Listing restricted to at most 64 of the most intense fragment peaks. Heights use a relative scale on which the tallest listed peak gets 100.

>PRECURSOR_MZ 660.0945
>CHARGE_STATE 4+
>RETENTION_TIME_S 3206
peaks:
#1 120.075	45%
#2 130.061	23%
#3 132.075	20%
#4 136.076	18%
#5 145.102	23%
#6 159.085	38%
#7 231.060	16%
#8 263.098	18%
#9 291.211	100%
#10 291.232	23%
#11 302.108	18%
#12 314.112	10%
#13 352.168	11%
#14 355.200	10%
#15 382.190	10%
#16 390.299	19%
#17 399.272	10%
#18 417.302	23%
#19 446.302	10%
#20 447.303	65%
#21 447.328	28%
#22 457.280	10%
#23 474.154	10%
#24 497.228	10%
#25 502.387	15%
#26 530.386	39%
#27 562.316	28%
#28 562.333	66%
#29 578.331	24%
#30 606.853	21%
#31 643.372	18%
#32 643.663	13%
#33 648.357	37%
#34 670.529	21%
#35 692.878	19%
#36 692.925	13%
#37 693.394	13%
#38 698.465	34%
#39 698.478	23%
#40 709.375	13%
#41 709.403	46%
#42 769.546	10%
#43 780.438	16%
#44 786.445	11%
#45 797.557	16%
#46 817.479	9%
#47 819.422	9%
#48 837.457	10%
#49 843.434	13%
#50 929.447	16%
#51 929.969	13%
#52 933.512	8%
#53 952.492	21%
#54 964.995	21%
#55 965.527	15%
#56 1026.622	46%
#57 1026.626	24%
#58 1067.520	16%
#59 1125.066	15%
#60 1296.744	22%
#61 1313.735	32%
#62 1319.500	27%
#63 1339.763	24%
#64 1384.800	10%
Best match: [iTRAQ4plex]-K[iTRAQ4plex]LPAVGGDEGTAWDDGAFDGVK[iTRAQ4plex] (confident, 99%)
Elemental formula: C109[13C]9H181N28[15N]3O37 | Precursor error: +1.6 ppm | Explained intensity: 51% | Residues the ladder does not order: P3-A4, G6-D8, G20-V21
Explained peaks: y1 +K[iTRAQ4plex] at 291.21; y3 +GV at 447.30; y4 +D at 562.33; y5 +F at 709.40; y5^2 at 355.20; y6 +A at 780.44; y7 +G at 837.46; y8 +D at 952.49; y9 +D at 1067.52; b1 +[iTRAQ4plex]-K[iTRAQ4plex] at 417.30; b2 +L at 530.39; b4 +PA at 698.48; b5 +V at 797.56; b5^2 at 399.27; b8 +GGD at 1026.62; b9^2 +E at 578.33; b10^2 +G at 606.85; b11 +T at 1313.74; b12^2 +A at 692.88; b14^2 +WD at 843.43; b16^2 +DG at 929.45; b17^2 +A at 965.00; b11-H2O^2 at 648.36; a2 at 502.39; int DD at 231.06

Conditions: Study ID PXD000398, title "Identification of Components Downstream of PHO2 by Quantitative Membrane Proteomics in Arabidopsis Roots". The sample was taken from Arabidopsis thaliana. Sample details: material: root; fraction: SCX fraction 48. The digest was prepared with trypsin. These spectra were measured on TripleTOF 5600.